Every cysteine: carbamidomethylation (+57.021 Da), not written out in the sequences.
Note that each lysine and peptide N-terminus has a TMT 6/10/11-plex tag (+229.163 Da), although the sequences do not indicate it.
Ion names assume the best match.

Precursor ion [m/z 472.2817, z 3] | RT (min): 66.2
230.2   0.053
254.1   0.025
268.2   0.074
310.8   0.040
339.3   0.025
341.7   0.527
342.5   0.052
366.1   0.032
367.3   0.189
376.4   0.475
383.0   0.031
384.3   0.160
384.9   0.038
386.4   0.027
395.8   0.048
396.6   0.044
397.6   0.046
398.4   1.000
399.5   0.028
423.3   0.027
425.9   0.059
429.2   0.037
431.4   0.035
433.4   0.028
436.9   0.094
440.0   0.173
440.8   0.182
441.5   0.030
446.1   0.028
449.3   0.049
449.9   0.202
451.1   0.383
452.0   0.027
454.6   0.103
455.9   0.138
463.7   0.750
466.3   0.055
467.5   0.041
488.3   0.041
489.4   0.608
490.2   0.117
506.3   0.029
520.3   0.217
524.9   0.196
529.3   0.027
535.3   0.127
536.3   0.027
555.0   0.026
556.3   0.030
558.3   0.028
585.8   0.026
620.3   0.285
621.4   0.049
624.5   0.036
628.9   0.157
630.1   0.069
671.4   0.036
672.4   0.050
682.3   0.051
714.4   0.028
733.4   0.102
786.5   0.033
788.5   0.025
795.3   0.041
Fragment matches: y(1) +K = 376.4, y(2) +L = 489.4, y(3) +M = 620.3, y(4) +I = 733.4, y(5)++ +M(+15.99) = 440.8, y(7)++ +PA = 524.9, b(3) +HPA = 535.3, b(4) +M(+15.99) = 682.3, b(4)++ = 341.7, b(5) +I = 795.3, b(5)++ = 398.4, b(6)++ +M = 463.7, b(7)++ +L = 520.3, b(1) or y(4)++ = 367.3, y(2) isotope = 490.2, b(3) isotope = 536.3, y(3) isotope = 621.4
Candidates:
1) HPAM(+15.99)IMLK (0.99)
Modifications: oxidation on M4 | Molecular formula: C58[13C]8H113N13[15N]2O14S2 | Precursor mass error: -0.7 ppm | Share of listed intensity explained: 63% | Bond coverage: 6 of 7 | Taxon: Paratrimastix pyriformis | Precursor neutral mass: 1413.823 Da | Order taken from the database: P2-A3

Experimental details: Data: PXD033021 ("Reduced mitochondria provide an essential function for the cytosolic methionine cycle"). Sample species: Paratrimastix pyriformis. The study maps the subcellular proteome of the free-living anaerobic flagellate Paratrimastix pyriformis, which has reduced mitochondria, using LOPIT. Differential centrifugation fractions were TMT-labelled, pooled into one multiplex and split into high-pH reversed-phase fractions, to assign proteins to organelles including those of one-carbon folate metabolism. The proteins were cleaved with trypsin. Data were collected with CID fragmentation on Orbitrap Fusion. Expect fragment mass errors of up to 0.5 m/z.